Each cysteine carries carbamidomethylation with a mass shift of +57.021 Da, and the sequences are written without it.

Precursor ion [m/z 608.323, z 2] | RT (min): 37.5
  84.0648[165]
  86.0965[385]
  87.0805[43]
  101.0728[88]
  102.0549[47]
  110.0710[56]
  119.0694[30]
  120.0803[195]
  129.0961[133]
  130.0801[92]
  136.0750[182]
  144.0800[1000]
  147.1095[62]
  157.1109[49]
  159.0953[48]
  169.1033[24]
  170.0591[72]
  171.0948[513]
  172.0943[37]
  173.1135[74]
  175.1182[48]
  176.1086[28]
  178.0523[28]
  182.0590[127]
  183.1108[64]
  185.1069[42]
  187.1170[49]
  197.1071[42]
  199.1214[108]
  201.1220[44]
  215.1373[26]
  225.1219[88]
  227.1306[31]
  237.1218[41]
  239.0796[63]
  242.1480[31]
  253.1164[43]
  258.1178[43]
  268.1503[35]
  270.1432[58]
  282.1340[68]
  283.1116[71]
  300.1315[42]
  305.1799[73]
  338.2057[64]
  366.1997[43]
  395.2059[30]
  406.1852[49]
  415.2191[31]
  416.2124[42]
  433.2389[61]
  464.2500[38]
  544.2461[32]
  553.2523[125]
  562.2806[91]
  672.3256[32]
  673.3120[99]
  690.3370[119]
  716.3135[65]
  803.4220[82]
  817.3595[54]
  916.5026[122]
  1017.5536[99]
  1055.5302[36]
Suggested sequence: (ac)-WALLQEQGTK (confidence 80%)
Precursor neutral mass: 1214.631 Da
Peaks accounted for: 86.0965: immonium L/I, 916.5026: y8, 690.3370: y6, 673.3120: y6-NH3, 562.2806: y5, 803.4220: y7, 305.1799: y3, 147.1095: y1, 433.2389: y4, 102.0549: immonium E, 416.2124: y4-NH3, 300.1315: b2, 672.3256: y6-H2O, 395.2059: b3-H2O

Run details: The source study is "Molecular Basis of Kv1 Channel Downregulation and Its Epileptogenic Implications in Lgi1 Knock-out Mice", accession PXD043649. The material is from Mus musculus. The study asks why Kv1 potassium channels are downregulated in Lgi1 knock-out mice, a model of autosomal dominant lateral temporal lobe epilepsy. Kv1.2 complexes were immunoprecipitated from brains or hippocampi of wild type and Lgi1 knock-out juvenile mice in triplicate and analysed by mass spectrometry to compare the Kv1 interactome. Recorded for this sample: extract: anti-Kv1.2 immunoprecipitate (CHAPS-solubilised). Cleaved with trypsin. Which instrument? Q Exactive.